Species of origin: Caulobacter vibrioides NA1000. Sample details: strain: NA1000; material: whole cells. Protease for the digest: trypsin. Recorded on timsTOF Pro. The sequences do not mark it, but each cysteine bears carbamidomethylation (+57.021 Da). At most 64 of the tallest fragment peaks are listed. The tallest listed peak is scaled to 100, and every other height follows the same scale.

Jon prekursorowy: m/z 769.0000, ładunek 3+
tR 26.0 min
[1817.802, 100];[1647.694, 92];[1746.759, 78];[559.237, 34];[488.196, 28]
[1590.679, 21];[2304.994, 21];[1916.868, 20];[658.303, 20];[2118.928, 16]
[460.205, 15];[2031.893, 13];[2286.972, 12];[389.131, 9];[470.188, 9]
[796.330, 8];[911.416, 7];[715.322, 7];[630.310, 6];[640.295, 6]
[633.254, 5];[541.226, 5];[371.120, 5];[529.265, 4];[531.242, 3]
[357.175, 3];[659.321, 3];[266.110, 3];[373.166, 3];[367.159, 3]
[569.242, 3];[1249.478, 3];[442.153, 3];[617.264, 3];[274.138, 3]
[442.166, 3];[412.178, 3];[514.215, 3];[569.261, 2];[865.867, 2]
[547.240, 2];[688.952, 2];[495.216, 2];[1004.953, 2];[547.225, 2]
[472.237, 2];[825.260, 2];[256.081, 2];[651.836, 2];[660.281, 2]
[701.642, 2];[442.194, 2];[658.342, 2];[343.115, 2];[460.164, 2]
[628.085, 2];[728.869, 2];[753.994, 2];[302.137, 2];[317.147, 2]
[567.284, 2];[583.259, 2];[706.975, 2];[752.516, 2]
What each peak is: y10++ = 633.25, y13+ +PVE = 1590.68, y14+ +G = 1647.69, y15+ +V = 1746.76, y16+ +A = 1817.80, y17+ +V = 1916.87, y18+ +D = 2031.89, y19+ +S = 2118.93, y19+++ = 706.98, b4+ = 389.13, b5+ +V = 488.20, b6+ +A = 559.24, b7+ +V = 658.30, b8+ +G = 715.32, y4-NH3+ = 547.23, b4-H2O+ = 371.12, b5-H2O+ = 470.19, b6-H2O+ = 541.23, b7-H2O+ = 640.30, a5+ = 460.21, a6+ = 531.24, a7+ = 630.31, p+ = 2304.99, int. SDV = 302.14
Rank 1: GESDVAVGPVEGDEDREEMER, 90%
Modifications: none
Molecular formula: C91H145N27O41S
Error: -1.3 ppm
Explained intensity: 82%
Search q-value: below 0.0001
Observed mass: 2303.978 Da